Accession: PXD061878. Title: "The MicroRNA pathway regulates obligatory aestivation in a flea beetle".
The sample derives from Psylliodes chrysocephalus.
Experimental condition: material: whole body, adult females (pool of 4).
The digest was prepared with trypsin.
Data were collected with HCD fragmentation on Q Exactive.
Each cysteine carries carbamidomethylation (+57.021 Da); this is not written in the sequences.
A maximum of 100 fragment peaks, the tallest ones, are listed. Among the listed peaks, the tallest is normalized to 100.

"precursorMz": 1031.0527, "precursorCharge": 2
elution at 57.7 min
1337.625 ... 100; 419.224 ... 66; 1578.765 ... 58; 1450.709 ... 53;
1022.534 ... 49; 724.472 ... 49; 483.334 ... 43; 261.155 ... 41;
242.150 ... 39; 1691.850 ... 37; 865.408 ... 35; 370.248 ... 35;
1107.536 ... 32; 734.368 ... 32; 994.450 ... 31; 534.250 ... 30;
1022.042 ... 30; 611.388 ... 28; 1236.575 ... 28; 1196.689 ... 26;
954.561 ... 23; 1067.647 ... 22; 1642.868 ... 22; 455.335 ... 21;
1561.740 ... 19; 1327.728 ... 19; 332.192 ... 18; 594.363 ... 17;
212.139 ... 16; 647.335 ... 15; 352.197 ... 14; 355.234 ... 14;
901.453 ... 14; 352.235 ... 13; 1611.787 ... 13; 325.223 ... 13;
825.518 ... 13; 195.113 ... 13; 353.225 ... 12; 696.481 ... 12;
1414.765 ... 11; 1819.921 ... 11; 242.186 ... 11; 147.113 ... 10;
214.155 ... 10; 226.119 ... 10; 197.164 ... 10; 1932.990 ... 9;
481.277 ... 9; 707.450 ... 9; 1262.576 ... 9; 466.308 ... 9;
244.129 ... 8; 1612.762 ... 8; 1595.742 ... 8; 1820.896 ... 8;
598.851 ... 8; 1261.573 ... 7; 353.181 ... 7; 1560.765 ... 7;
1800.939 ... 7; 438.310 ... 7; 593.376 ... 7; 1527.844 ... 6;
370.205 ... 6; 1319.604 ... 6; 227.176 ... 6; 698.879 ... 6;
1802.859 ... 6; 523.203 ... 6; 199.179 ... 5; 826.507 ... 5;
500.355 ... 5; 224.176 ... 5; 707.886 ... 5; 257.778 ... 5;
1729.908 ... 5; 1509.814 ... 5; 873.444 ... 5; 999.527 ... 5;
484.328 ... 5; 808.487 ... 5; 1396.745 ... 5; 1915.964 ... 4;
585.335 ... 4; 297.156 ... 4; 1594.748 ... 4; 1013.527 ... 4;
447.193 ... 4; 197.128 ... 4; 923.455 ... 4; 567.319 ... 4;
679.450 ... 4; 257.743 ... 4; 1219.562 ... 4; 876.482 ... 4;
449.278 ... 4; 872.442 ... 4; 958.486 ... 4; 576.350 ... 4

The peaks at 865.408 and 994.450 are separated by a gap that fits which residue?
The difference is 129.042, which corresponds to glutamate (E), residue mass 129.043.

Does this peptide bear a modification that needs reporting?
No modification to report.

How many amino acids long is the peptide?
Length: 18 residues.

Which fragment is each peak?
147.113  y1
261.155  y2
332.192  y3
419.224  y4
534.250  y5
647.335  y6
734.368  y7
865.408  y8
994.450  y9
1107.536  y10
1236.575  y11
1337.625  y12
1450.709  y13
1578.765  y14
1691.850  y15
1819.921  y16
1932.990  y17
242.186  b2
370.248  b3
483.334  b4
611.388  b5
724.472  b6
825.518  b7
954.561  b8
1067.647  b9
1196.689  b10
598.851  b10²⁺
1327.728  b11
1414.765  b12
707.886  b12²⁺
1527.844  b13
1642.868  b14
1729.908  b15
1800.939  b16
244.129  y2-NH3
1319.604  y12-H2O
1560.765  y14-H2O
1561.740  y14-NH3
901.453  y16-H2O²⁺
1915.964  y17-NH3
958.486  y17-NH3²⁺
224.176  b2-H2O
352.235  b3-H2O
593.376  b5-H2O
594.363  b5-NH3
707.450  b6-NH3
808.487  b7-NH3
1396.745  b12-H2O
698.879  b12-H2O²⁺
455.335  a4
696.481  a6
1022.042  precursor-H2O²⁺
1022.534  precursor-NH3²⁺
214.155  internal LQ-CO
242.150  internal LQ
355.234  internal LQI
370.205  internal QIQ
447.193  internal MSLD

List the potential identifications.
KLQIQITELEMSLDSANK (99%)